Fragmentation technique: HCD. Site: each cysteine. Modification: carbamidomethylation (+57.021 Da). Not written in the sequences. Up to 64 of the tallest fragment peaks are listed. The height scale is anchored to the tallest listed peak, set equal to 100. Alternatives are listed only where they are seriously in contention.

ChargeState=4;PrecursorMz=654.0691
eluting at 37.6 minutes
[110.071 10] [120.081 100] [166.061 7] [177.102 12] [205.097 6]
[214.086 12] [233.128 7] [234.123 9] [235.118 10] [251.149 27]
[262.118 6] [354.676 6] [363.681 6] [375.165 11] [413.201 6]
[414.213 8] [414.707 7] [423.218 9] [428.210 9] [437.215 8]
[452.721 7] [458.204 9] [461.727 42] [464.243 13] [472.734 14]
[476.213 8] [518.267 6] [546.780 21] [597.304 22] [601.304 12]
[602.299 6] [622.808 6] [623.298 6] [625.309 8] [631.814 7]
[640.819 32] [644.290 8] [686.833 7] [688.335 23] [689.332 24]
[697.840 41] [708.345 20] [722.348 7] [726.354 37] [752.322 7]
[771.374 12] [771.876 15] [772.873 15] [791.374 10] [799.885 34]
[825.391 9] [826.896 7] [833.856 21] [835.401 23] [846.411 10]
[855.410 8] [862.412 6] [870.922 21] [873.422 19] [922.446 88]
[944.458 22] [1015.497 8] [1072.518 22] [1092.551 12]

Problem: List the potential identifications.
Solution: LHPYNTFAAGFNSTGLPHSHSTTR (very high)

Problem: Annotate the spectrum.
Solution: {"120.081": "imm(F)", "922.446": "y8", "461.727": "y8^2", "697.840": "y13^2", "726.354": "b6", "799.885": "y15^2", "640.819": "y12^2", "251.149": "b2", "689.332": "y13-NH3^2", "688.335": "y6", "835.401": "y16^2", "944.458": "b8", "597.304": "y11^2", "1072.518": "b10", "546.780": "y10^2", "870.922": "y17^2", "708.345": "b6-H2O", "873.422": "b7", "771.876": "y14^2+i", "472.734": "b8^2", "464.243": "y4", "771.374": "y14^2", "1092.551": "y10", "177.102": "internal GF-CO", "601.304": "y5", "375.165": "internal PYN", "110.071": "imm(H)", "235.118": "internal HP", "791.374": "y15-NH3^2", "846.411": "b16^2", "825.391": "y7", "234.123": "internal FN-CO", "428.210": "b7-H2O^2", "476.213": "internal PYNT", "625.309": "b5", "855.410": "b7-H2O", "437.215": "b7^2", "1015.497": "b9", "826.896": "y16-NH3^2", "631.814": "y12-H2O^2", "452.721": "y8-H2O^2", "363.681": "b6^2", "262.118": "internal FN", "413.201": "y7^2", "518.267": "y9^2", "862.412": "y17-NH3^2", "205.097": "internal GF", "354.676": "b6-H2O^2"}

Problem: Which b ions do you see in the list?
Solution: b2, b5, b6, b7, b8, b9, b10 and b16.

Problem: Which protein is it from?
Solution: Neuroligin-3 (NLGN3, Q9NZ94), residues 824 to 847.

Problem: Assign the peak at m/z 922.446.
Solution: What appears at m/z 922.446 is y8, namely the last 8 residues (PHSHSTTR), charge 1+.